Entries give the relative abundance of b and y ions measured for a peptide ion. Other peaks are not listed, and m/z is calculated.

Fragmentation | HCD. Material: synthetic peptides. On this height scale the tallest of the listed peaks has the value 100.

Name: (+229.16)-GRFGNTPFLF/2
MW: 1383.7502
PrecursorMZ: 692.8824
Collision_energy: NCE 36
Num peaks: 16
166.086 11 y1
279.170 15 y2
381.216 7 b5++
431.740 17 b6++
443.293 3 b2
480.267 23 b7++
523.292 7 y4
553.801 100 b8++
610.343 33 b9++
624.339 1 y5
647.383 4 b4
761.426 10 b5
862.473 12 b6
959.526 3 b7
1106.594 26 b8
1219.678 2 b9

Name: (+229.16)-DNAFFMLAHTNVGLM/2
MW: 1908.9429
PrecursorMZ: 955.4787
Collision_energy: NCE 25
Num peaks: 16
345.197 4 b1
530.277 2 b3
533.275 2 y5
634.323 5 y6
638.821 11 b9++
677.346 5 b4
689.345 33 b10++
746.366 51 b11++
771.382 14 y7
795.900 100 b12++
824.414 72 b5
842.419 7 y8
880.953 89 b14++
1068.539 13 b7
1139.576 17 b8
1276.635 5 b9

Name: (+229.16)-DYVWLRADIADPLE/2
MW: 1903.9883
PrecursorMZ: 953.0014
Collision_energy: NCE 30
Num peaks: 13
345.197 4 b1
358.197 6 y3
473.224 1 y4
508.260 2 b2
607.329 3 b3
624.832 10 b8++
681.374 2 b9++
716.893 2 b10++
774.406 100 b11++
793.408 1 b4
822.933 3 b12++
879.475 6 b13++
1547.806 1 b11

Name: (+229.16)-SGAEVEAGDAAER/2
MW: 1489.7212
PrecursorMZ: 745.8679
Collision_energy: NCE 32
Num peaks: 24
175.119 48 y1
304.162 2 y2
317.202 14 b1
374.224 6 b2
375.199 4 y3
445.261 11 b3
446.236 100 y4
561.263 3 y5
574.303 28 b4
618.284 6 y6
673.372 20 b5
689.321 26 y7
802.414 35 b6
818.364 13 y8
873.452 13 b7
917.432 16 y9
930.473 5 b8
1045.500 75 b9
1046.475 28 y10
1116.537 10 b10
1117.512 9 y11
1174.533 16 y12
1187.574 11 b11
1316.617 25 b12

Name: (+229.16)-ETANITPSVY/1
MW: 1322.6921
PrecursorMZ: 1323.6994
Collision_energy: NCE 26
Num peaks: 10
359.213 3 b1
460.260 3 b2
465.234 4 y4
531.298 7 b3
566.282 2 y5
645.341 21 b4
758.425 46 b5
859.472 100 b6
1043.557 9 b8
1142.625 22 b9

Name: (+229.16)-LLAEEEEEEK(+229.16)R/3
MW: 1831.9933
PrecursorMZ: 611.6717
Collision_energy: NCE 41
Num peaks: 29
175.119 77 y1
266.692 79 y2++
331.213 28 y3++
343.254 100 b1
395.735 36 y4++
456.338 77 b2
460.256 36 y5++
524.777 27 y6++
527.375 70 b3
532.377 18 y2
589.299 22 y7++
653.820 9 y8++
656.418 71 b4
661.419 7 y3
689.338 25 y9++
745.880 44 y10++
785.461 47 b5
790.462 7 y4
829.948 17 b10++
914.503 24 b6
919.505 8 y5
1043.546 13 b7
1048.547 7 y6
1172.588 9 b8
1177.590 9 y7
1301.631 6 b9
1306.632 9 y8
1377.670 14 y9
1490.754 6 y10

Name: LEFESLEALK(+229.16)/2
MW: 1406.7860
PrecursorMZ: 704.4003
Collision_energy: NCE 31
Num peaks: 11
243.134 36 b2
376.276 62 y1
390.202 11 b3
489.360 62 y2
519.245 9 b4
560.397 68 y3
689.440 100 y4
802.524 32 y5
889.556 57 y6
1018.598 22 y7
1165.667 11 y8

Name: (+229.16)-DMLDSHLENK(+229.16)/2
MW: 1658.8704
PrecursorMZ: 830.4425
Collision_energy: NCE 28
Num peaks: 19
345.197 32 b1
376.276 22 y1
476.238 19 b2
490.319 36 y2
589.322 18 b3
619.361 29 y3
658.348 13 y9++
704.349 100 b4
732.445 20 y4
791.381 18 b5
869.504 20 y5
928.440 20 b6
956.536 67 y6
1041.524 13 b7
1071.563 16 y7
1170.566 17 b8
1184.647 8 y8
1284.609 9 b9
1315.688 16 y9

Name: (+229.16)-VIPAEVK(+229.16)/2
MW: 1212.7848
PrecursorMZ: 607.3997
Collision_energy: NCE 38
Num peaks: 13
329.239 94 b1
376.276 34 y1
386.742 5 y5++
442.323 64 b2
475.344 20 y2
539.375 1 b3
604.387 10 y3
610.413 3 b4
675.424 7 y4
739.455 9 b5
772.477 100 y5
838.524 3 b6
885.561 22 y6

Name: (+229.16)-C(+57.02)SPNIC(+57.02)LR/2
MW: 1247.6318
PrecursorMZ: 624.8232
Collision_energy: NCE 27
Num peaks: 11
175.119 100 y1
288.203 18 y2
390.201 82 b1
448.234 12 y3
477.233 67 b2
688.329 43 b4
772.413 49 y6
801.413 53 b5
859.445 53 y7
961.443 35 b6
1074.527 33 b7

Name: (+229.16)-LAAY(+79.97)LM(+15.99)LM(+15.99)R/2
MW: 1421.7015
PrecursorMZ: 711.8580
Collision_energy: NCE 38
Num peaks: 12
175.119 86 y1
322.154 6 y2
343.254 100 b1
414.291 55 b2
435.238 5 y3
485.328 37 b3
728.358 44 b4
841.442 38 b5
988.478 9 b6
1080.462 2 y8
1101.562 3 b7
1248.597 2 b8

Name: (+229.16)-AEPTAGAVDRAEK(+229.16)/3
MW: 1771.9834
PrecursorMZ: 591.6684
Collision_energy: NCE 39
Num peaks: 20
301.207 29 b1
366.732 100 y4++
376.276 27 y1
424.245 4 y5++
430.250 64 b2
505.318 16 y2
537.809 4 y8++
573.327 4 y9++
576.355 27 y3
599.325 11 b10++
623.851 4 y10++
628.350 7 b4
672.378 53 y11++
699.387 9 b5
732.457 2 y4
736.899 9 y12++
756.409 11 b6
827.446 13 b7
926.514 2 b8
1041.541 7 b9

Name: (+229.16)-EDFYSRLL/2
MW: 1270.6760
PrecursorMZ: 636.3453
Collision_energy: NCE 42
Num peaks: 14
132.102 8 y1
245.186 13 y2
359.213 22 b1
401.287 4 y3
474.240 100 b2
488.319 7 y4
514.256 22 b6++
570.798 4 b7++
621.308 72 b3
651.382 5 y5
784.371 32 b4
798.451 43 y6
871.404 17 b5
913.478 10 y7

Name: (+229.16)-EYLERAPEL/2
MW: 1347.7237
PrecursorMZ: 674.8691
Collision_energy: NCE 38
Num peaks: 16
132.102 5 y1
358.197 53 y3
359.213 46 b1
429.234 11 y4
460.756 100 b5++
496.274 14 b6++
522.276 25 b2
544.801 7 b7++
585.336 23 y5
609.322 42 b8++
635.360 39 b3
714.378 14 y6
764.403 38 b4
827.462 14 y7
990.525 36 y8
991.541 23 b6